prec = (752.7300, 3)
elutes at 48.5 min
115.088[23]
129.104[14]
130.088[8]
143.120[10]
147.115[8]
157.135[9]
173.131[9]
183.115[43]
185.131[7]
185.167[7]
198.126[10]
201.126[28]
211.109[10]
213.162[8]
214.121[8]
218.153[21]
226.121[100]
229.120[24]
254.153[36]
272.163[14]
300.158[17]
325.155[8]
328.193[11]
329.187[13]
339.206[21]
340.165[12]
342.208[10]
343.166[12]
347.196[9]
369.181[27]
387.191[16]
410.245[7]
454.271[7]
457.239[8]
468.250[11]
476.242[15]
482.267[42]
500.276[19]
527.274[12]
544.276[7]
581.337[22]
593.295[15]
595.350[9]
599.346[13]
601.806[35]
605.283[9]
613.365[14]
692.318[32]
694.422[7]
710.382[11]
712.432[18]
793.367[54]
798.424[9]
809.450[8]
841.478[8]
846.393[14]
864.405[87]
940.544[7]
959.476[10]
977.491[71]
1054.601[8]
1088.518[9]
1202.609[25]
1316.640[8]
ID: LSALDLVEVNPQLATSEEEAK
Estimated confidence: 0.98
Close rivals: none in contention
PTMs: none
Formula: C97H162N24O37
Calculated monoisotopic mass: 2255.1533 Da
Precursor error: +6.6 ppm
Explained intensity: 86%
Bonds covered: 17 of 20
Protein's organism: Homo sapiens
Precursor neutral mass: 2255.168 Da
Residues the ladder does not order: L1-S2, L4-D5, P11-Q12
Identified fragments: 147.115 [y1], 218.153 [y2], 347.196 [y3], 476.242 [y4], 605.283 [y5], 692.318 [y6], 793.367 [y7], 864.405 [y8], 977.491 [y9], 1202.609 [y11], 601.806 [y11(2+)], 1316.640 [y12], 201.126 [b2], 272.163 [b3], 500.276 [b5], 613.365 [b6], 712.432 [b7], 841.478 [b8], 940.544 [b9], 1054.601 [b10], 129.104 [y1-18], 130.088 [y1-17], 329.187 [y3-18], 846.393 [y8-18], 959.476 [y9-18], 1088.518 [y10-17], 544.276 [y10-18(2+)], 593.295 [y11-17(2+)], 183.115 [b2-18], 254.153 [b3-18], 482.267 [b5-18], 595.350 [b6-18], 694.422 [b7-18], 173.131 [a2], 157.135 [internal AL-28], 185.131 [internal AL], 185.167 [internal LV-28], 198.126 [internal PQ-28], 213.162 [internal LV], 214.121 [internal VN], 226.121 [internal PQ], 229.120 [internal LD], 300.158 [internal ALD], 325.155 [internal EVN-18], 328.193 [internal DLV], 339.206 [internal PQL], 340.165 [internal NPQ], 342.208 [internal LDL], 343.166 [internal EVN], 387.191 [internal SALD], 410.245 [internal PQLA]

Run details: Sampled organism(s): Homo sapiens. Fragmentation mode: HCD.